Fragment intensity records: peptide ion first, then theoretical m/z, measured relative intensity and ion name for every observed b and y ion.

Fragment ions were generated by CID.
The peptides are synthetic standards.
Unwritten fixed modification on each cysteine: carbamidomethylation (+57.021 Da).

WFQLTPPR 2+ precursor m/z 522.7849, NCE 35
175.119	2	y1
272.172	2	y2
292.182	1	y5++
334.155	20	b2
356.211	5	y6++
369.224	100	y3
429.745	2	y7++
462.214	21	b3
470.272	38	y4
575.298	18	b4
583.356	35	y5
676.345	43	b5
711.415	53	y6
773.398	1	b6
858.483	3	y7
870.451	1	b7

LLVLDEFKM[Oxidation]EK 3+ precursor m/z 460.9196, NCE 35
147.113	1	y1
227.175	10	b2
276.147	1	y4++
276.155	1	y2
326.244	1	b3
349.681	2	y5++
414.202	1	y6++
423.191	1	y3
439.328	1	b4
471.715	1	y7++
528.258	9	y8++
551.286	1	y4
553.302	1	b9++
554.355	1	b5
577.792	100	y9++
617.823	1	b10++
634.334	10	y10++
683.397	1	b6
698.354	1	y5
827.397	1	y6
830.466	1	b7
942.424	1	y7

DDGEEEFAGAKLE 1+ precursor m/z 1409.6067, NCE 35
389.239	1	y3
417.125	1	b4
460.277	2	y4
517.298	10	y5
546.168	2	b5
588.335	14	y6
675.210	3	b6
735.404	16	y7
822.279	5	b7
864.446	10	y8
893.316	10	b8
950.337	8	b9
993.489	13	y9
1021.375	30	b10
1122.531	1	y10
1149.469	7	b11
1179.553	99	y11
1262.554	100	b12
1294.580	47	y12

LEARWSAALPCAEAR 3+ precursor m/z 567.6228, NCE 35
175.119	1	y1
243.134	1	b2
246.156	3	y2
303.637	1	y5++
314.171	1	b3
328.679	1	b5++
352.163	71	y6++
372.195	1	b6++
375.199	1	y3
407.714	1	b7++
408.705	11	y7++
443.233	19	b8++
444.224	1	y8++
446.236	6	y4
470.272	1	b4
479.742	1	y9++
499.775	71	b9++
523.258	1	y10++
548.301	5	b10++
606.266	4	y5
616.298	1	y11++
628.316	2	b11++
656.352	1	b5
663.835	4	b12++
694.349	1	y12++
703.319	100	y6
728.356	4	b13++
729.867	4	y13++
743.383	1	b6
763.875	2	b14++
794.388	2	y14++
814.421	2	b7
816.403	4	y7
885.458	17	b8
887.440	2	y8
958.477	1	y9
998.542	34	b9
1095.595	1	b10

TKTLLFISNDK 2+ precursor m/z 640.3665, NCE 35
230.150	20	b2
262.140	1	y2
279.186	1	b5++
331.198	7	b3
376.183	7	y3
409.263	1	b7++
444.282	8	b4
463.215	29	y4
475.271	1	y8++
509.800	1	b9++
525.795	1	y9++
557.366	22	b5
567.314	1	b10++
576.299	17	y5
589.843	7	y10++
704.434	15	b6
723.367	54	y6
817.518	23	b7
836.451	37	y7
904.550	8	b8
949.535	31	y8
1018.593	2	b9
1050.583	100	y9
1133.620	9	b10

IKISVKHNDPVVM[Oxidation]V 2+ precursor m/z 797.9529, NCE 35
242.186	1	b2
265.122	9	y2
355.270	5	b3
364.190	13	y3
442.302	3	b4
460.787	2	b8++
463.258	1	y4
463.724	1	y8++
518.301	2	b9++
527.771	1	y9++
541.371	11	b5
560.311	64	y5
577.305	1	y10++
616.362	10	b11++
665.896	69	b12++
669.466	15	b6
675.338	4	y6
677.363	8	y12++
739.413	58	b13++
741.411	5	y13++
789.381	15	y7
806.525	1	b7
920.568	7	b8
926.440	16	y8
1035.595	100	b9
1054.535	14	y9
1132.647	1	b10
1153.603	5	y10
1231.716	27	b11
1240.635	11	y11
1330.784	26	b12
1353.719	4	y12

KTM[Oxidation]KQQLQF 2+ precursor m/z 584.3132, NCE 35
166.086	3	y1
230.150	10	b2
294.145	23	y2
317.173	4	b5++
377.185	19	b3
381.202	8	b6++
396.224	2	y6++
407.229	10	y3
437.744	15	b7++
469.742	33	y7++
501.774	100	b8++
505.280	22	b4
520.266	31	y8++
535.287	29	y4
633.339	15	b5
663.346	8	y5
761.397	22	b6
791.441	14	y6
874.482	81	b7
938.476	12	y7
1002.540	4	b8
1039.524	41	y8

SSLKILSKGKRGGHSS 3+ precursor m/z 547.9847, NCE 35
175.071	7	b2
193.082	6	y2
194.085	1	y4++
265.171	1	b5++
288.155	1	b3
330.141	2	y3
364.694	2	y7++
365.229	1	b7++
387.162	1	y4
393.204	8	y8++
416.250	11	b4
429.276	3	b8++
444.184	6	y5
457.252	8	y9++
457.787	18	b9++
500.768	19	y10++
521.835	22	b10++
529.334	46	b5
557.310	28	y11++
599.885	7	b11++
600.285	7	y6
613.852	100	y12++
628.396	2	b12++
642.419	8	b6
656.907	7	b13++
677.899	71	y13++
725.436	97	b14++
728.380	3	y7
729.451	5	b7
734.441	42	y14++
777.957	7	y15++
785.401	8	y8
857.545	7	b8
913.496	1	y9
914.567	1	b9
1000.528	2	y10
1042.662	1	b10
1113.612	1	y11
1312.806	1	b13

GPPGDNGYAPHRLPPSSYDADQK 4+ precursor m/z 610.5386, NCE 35
231.121	1	y4++
252.134	1	b3
275.171	1	y2
309.156	1	b4
370.167	1	y6++
390.198	1	y3
407.192	1	b12+++
413.682	1	y7++
424.183	2	b5
457.199	1	y8++
459.565	1	y12+++
461.235	1	y4
477.237	1	b14+++
505.251	1	y13+++
505.725	1	y9++
509.588	1	b15+++
532.233	1	b11++
537.602	3	y14+++
538.226	1	b6
538.599	1	b16+++
554.251	5	y10++
561.281	1	y15+++
567.609	3	b17+++
576.262	2	y5
595.247	1	b7
610.284	1	b12++
610.793	1	y11++
621.964	1	b18+++
634.643	1	y17+++
660.306	2	b19+++
666.826	1	b13++
672.657	3	y18+++
688.844	2	y12++
711.000	1	y19+++
715.352	1	b14++
757.373	2	y13++
758.310	2	b8
762.358	100	y21+++
794.708	2	y22+++
805.900	3	y14++
807.395	1	b16++
826.358	1	y7
829.348	1	b9
841.418	2	y15++
913.390	1	y8
922.950	1	y16++
926.400	1	b10
932.442	1	b18++
951.461	1	y17++
1008.482	1	y18++
1010.443	1	y9
1025.474	1	b20++
1063.459	1	b11
1065.996	1	y19++
1082.988	1	b21++
1094.506	1	y20++
1107.495	1	y10
1220.579	1	y11